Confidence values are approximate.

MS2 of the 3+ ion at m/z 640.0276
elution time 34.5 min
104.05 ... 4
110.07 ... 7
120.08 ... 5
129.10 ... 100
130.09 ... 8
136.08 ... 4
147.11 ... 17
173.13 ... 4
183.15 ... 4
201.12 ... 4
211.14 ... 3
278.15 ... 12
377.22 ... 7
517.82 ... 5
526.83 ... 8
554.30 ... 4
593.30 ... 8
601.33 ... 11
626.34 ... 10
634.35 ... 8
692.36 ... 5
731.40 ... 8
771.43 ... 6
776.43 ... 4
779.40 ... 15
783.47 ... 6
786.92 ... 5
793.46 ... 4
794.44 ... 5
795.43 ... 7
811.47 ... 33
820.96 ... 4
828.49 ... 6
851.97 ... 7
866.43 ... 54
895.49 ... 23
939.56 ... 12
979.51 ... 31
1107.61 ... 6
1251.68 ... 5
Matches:
* KSIQSGPLKISSVSEVMK, 99%
Calculated mass: 1917.0605 Da
Error: +0.2 ppm
Intensity explained: 91%
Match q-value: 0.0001
Species: Homo sapiens
Measured neutral mass: 1917.061 Da
Residues whose order the peaks leave open: S5-G6, P7-L8, S14-E15
Fragment assignments: imm(M) at 104.05 | y1-H2O+ at 129.10 | y1-NH3+ at 130.09 | y1+ at 147.11 | internal SI-CO at 173.13 | internal PL-CO at 183.15 | internal SI at 201.12 | internal PL at 211.14 | y2+ at 278.15 | y3+ at 377.22 | b10-H2O++ at 517.82 | b10++ at 526.83 | y10++ at 554.30 | y5+ at 593.30 | b6+ at 601.33 | parent-NH3+++ at 634.35 | y6+ at 692.36 | y14++ at 731.40 | b15++ at 771.43 | y7+ at 779.40 | a8+ at 783.47 | y15-NH3++ at 786.92 | b8-H2O+ at 793.46 | b8-NH3+ at 794.44 | y15++ at 795.43 | b8+ at 811.47 | b16++ at 820.96 | y16++ at 851.97 | y8+ at 866.43 | y17++ at 895.49 | b9+ at 939.56 | y9+ at 979.51 | y10+ at 1107.61

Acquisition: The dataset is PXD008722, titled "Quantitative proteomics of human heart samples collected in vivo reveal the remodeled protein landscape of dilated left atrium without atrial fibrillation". Species of origin: Homo sapiens. Experimental condition: material: right atrium biopsy; clinical group: mitral valve regurgitation; fraction: 5. Peptides were generated by digestion with trypsin. The instrument in this experiment was Q Exactive; ions were fragmented by HCD.